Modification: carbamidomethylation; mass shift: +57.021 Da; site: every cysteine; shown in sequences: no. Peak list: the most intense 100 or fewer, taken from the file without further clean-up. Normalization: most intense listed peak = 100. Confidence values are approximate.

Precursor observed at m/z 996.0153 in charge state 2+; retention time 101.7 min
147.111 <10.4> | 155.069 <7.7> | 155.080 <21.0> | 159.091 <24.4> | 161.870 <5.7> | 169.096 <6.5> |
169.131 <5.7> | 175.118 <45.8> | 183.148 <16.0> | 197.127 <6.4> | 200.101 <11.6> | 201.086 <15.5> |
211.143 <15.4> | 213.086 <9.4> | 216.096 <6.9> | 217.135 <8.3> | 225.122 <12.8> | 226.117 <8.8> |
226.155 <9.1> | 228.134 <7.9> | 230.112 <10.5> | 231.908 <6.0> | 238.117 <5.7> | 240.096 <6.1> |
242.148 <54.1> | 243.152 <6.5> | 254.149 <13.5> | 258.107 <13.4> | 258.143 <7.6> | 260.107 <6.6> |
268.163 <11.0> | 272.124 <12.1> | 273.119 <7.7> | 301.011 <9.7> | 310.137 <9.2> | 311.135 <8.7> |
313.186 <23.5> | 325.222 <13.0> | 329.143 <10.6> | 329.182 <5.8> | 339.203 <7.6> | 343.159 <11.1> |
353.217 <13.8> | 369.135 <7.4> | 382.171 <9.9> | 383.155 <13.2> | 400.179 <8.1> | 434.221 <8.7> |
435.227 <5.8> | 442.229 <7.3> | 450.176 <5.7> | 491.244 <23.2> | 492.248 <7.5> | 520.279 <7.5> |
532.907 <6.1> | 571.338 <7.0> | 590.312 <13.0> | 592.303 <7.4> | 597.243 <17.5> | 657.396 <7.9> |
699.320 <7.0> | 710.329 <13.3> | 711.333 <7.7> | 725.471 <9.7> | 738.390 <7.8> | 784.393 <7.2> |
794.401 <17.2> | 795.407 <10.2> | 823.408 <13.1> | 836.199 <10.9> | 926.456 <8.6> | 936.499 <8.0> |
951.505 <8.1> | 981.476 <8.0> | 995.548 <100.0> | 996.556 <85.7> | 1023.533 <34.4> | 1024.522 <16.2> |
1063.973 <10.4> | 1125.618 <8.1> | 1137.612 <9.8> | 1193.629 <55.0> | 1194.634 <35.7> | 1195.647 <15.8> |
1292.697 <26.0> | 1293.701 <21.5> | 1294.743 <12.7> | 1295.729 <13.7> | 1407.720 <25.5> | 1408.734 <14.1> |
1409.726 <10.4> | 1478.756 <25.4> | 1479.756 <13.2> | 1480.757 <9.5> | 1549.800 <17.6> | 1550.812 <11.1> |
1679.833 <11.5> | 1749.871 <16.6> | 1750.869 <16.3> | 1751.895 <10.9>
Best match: IQAEAADVGISLLLFCDR (99%)
Formula: C87H143N23O28S; Theoretical neutral mass: 1990.0194 Da; Precursor mass error: -1.7 ppm; Matched intensity: 45%; Bond coverage: 14 of 17; Source protein: MazG nucleotide pyrophosphohydrolase (NITMOv2_3338, A0A0K2GFK4); Protein positions: 65-82
Fragment matches:
y1: 175.118
b2-NH3: 225.122
b2: 242.148
b2 M+1: 243.152
AAD internal: 258.107
GIS internal: 258.143
AEA internal: 272.124
y2-NH3: 273.119
QAE-H2O internal: 311.135
b3: 313.186
QAE internal: 329.143
AEAA internal: 343.159
QAEA internal: 400.179
b4: 442.229
y3: 450.176
y4: 597.243
b7: 699.320
y5: 710.329
y5 M+1: 711.333
y6: 823.408
y7: 936.499
y8: 1023.533
y10: 1193.629
y10 M+1: 1194.634
y10 M+2: 1195.647
y11: 1292.697
y11 M+1: 1293.701
y12: 1407.720
y12 M+1: 1408.734
y12 M+2: 1409.726
y13: 1478.756
y13 M+1: 1479.756
y13 M+2: 1480.757
y14: 1549.800
y14 M+1: 1550.812
y16: 1749.871
y16 M+1: 1750.869

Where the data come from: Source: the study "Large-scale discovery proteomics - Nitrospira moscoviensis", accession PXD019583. The sample was prepared from Nitrospira moscoviensis. Sample details: run type: fraction series; strain: M-1; genome: NZ_CP011801.1; material: cells; medium: NOB mineral salts medium with nitrite; setting: membrane bioreactor, steady state; extract: soluble protein fraction, high pH reversed-phase fractionated; fraction: high pH fraction 7. The peptides come from proteins digested with trypsin. The mass spectrometer was Q Exactive.